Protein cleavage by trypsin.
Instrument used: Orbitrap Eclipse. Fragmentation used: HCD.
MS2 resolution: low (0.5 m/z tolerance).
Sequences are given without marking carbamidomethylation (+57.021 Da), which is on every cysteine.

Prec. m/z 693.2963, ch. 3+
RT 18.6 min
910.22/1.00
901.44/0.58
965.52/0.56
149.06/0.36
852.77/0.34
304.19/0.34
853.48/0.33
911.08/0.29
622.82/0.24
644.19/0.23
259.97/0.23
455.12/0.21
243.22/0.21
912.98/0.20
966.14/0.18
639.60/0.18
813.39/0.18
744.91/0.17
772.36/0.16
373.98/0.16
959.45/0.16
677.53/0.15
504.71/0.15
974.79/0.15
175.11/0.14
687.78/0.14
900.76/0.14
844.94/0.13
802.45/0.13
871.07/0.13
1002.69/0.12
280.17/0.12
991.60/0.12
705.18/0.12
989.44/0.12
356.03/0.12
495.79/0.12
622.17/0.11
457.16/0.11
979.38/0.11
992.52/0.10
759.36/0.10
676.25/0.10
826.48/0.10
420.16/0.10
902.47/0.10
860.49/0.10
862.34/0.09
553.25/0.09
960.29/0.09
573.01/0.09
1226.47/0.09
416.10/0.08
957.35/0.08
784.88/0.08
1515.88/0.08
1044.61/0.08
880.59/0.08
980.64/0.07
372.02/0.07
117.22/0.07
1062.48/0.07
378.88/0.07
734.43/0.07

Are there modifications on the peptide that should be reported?
No, nothing to report.

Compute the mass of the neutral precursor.
2076.867 Da, i.e. (m/z − 1.00728) × 3.

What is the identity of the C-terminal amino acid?
Residue: arginine (R).

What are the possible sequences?
MQNTDDEERPQLSDDER, confident

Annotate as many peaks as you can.
175.11 (y1) | 259.97 (b2) | 304.19 (y2) | 457.16 (b4-H2O) | 622.82 (y10++) | 705.18 (b6) | 734.43 (y6) | 744.91 (y12++) | 802.45 (y13++) | 852.77 (y14++) | 862.34 (y7) | 910.22 (y15++) | 959.45 (y8) | 960.29 (y8 M+1)

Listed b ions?
b2 and b6.

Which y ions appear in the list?
y1, y2, y6, y7, y8, y10, y12, y13, y14 and y15.